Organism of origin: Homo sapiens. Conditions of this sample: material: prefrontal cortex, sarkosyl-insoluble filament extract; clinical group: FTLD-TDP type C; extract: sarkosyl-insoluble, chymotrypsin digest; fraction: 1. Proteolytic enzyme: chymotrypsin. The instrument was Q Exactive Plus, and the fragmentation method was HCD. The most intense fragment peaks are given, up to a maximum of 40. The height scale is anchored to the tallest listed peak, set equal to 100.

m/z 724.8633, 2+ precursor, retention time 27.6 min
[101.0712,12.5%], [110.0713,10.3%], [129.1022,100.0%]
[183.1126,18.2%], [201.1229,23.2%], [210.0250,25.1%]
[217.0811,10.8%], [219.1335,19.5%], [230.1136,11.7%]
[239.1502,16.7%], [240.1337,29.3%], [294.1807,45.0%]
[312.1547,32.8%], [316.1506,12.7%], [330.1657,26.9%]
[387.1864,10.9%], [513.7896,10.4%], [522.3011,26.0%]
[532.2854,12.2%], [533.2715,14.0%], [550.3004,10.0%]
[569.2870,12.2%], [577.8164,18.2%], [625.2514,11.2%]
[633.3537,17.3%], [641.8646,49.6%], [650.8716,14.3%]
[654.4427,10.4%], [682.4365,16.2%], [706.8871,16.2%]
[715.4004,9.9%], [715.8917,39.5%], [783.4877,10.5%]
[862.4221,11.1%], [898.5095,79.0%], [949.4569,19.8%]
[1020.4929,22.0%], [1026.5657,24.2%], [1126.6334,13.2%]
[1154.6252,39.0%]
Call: LSEVASGDNKQTTV, probability 90%
PTMs: none; Monoisotopic mass: 1447.7155 Da; Precursor error: -2.3 ppm; Matched intensity: 24%; Bond coverage: 6 of 13; Neutral mass: 1447.712 Da; Specificity: one end was not made by the enzyme
Annotation:
mz,ion
101.0712,imm(Q)
183.1126,b_2-H2O
201.1229,b_2
219.1335,y_2
312.1547,b_3-H2O
316.1506,int(SEV)
330.1657,b_3
387.1864,int(SEVA)
569.2870,b_6-H2O
862.4221,y_8
949.4569,y_9
1020.4929,y_10